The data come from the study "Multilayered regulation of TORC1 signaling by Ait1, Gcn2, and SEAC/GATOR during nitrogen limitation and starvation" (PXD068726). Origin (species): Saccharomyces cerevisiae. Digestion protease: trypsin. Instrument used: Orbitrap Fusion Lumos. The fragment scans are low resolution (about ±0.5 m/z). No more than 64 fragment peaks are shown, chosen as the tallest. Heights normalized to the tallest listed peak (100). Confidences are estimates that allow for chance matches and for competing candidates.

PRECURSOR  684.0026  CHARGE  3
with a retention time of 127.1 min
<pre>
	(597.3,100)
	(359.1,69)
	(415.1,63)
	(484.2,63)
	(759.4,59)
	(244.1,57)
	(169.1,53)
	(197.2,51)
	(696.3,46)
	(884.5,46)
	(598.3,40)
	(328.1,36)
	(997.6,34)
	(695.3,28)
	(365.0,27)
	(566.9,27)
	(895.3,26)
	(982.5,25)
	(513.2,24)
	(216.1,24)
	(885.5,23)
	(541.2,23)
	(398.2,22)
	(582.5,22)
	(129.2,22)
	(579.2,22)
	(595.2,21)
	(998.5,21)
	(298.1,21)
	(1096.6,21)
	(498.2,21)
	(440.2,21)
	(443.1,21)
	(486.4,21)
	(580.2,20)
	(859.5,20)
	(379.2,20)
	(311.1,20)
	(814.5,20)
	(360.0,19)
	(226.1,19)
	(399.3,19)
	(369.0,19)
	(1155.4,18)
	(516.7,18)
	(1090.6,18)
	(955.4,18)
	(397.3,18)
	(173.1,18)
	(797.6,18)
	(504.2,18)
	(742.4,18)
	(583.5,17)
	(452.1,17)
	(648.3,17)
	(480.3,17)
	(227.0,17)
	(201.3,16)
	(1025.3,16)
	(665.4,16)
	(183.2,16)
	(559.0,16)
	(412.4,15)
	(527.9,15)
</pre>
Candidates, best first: {"NEDVTAEPVLSTVLS[+79.9663]PNGK": "99%"}
Chemical formula: C84H141N22O35P | Monoisotopic mass: 2048.9667 Da | Share of listed intensity explained: 45% | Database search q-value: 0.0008 | From protein: Allantoate permease (DAL5, P15365) | Protein's organism: Saccharomyces cerevisiae | Measured neutral mass: 2048.986 Da | Stretches of unproven order: N1-E2, V4-E7, P8-V9, T12-V13, P16-K19
Peak labels: y4 = 415.1 | y5 = 582.5 | y6 = 695.3 | y8 = 895.3 | y9 = 982.5 | b2 = 244.1 | b3 = 359.1 | b7 = 759.4 | b9 = 955.4 | b11 = 1155.4 | y1-H2O = 129.2 | y4-H2O = 397.3 | y5-H3PO4 = 484.2 | y7-H3PO4 = 696.3 | y11-H3PO4 = 1096.6 | b2-H2O = 226.1 | b4-H2O = 440.2 | b5-H2O = 541.2 | b7-NH3 = 742.4 | a2 = 216.1 | y6-H3PO4 or y12-H3PO4^2+ = 597.3 | b3 isotope = 360.0